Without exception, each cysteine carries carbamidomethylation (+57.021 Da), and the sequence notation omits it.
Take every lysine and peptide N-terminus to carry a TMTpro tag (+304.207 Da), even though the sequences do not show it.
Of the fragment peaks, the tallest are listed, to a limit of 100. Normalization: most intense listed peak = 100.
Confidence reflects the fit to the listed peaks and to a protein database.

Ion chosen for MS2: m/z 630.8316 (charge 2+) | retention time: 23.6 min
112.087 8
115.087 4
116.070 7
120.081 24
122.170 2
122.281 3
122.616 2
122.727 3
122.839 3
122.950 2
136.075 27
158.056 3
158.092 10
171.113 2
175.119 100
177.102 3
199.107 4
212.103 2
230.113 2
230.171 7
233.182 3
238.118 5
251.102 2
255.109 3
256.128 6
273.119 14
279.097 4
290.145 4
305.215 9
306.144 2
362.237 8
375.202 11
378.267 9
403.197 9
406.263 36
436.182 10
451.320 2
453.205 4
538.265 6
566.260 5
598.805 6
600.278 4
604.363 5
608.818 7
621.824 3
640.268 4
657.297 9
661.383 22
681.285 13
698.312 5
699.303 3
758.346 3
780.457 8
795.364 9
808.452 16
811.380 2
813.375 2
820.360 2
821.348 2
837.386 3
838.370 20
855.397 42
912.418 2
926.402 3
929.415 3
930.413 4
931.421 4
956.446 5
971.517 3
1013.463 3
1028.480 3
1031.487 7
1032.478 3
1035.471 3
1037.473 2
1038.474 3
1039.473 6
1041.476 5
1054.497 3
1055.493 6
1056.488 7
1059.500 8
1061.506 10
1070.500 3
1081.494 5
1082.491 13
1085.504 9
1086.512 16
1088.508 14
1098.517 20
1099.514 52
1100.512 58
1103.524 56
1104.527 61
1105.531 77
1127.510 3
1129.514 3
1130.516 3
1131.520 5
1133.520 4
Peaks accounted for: 175.12 -> y1+ +R; 290.15 -> y2+ +D; 453.21 -> y3+ +Y; 600.28 -> y4+ +F; 657.30 -> y5+ +G; 758.35 -> y6+ +T; 855.40 -> y7+ +P; 406.26 -> b1+ +T; 604.36 -> b3+ +PT; 661.38 -> b4+ +G; 808.45 -> b5+ +F; 971.52 -> b6+ +Y; 158.09 -> y1-NH3+; 273.12 -> y2-NH3+; 436.18 -> y3-NH3+; 640.27 -> y5-NH3+; 837.39 -> y7-H2O+; 838.37 -> y7-NH3+; 378.27 -> a1+; 780.46 -> a5+; 621.82 -> parent-H2O++; 238.12 -> internal PTG-H2O; 256.13 -> internal PTG; 306.14 -> internal TGF; 403.20 -> internal PTGF; 566.26 -> internal PTGFY; 681.29 -> internal PTGFYD; 112.09 -> immonium R-NH3; 120.08 -> immonium F; 136.08 -> immonium Y; 305.22 -> intact tag
Candidates, best first:
  TPTGFYDR	99%
Theoretical neutral mass: 1259.6471 Da | Mass error: +1.2 ppm | Bonds covered: 7 of 7 | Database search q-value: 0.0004 | Organism: Homo sapiens

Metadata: Sample species: Homo sapiens. Cleaved with trypsin. Which fragmentation method? HCD.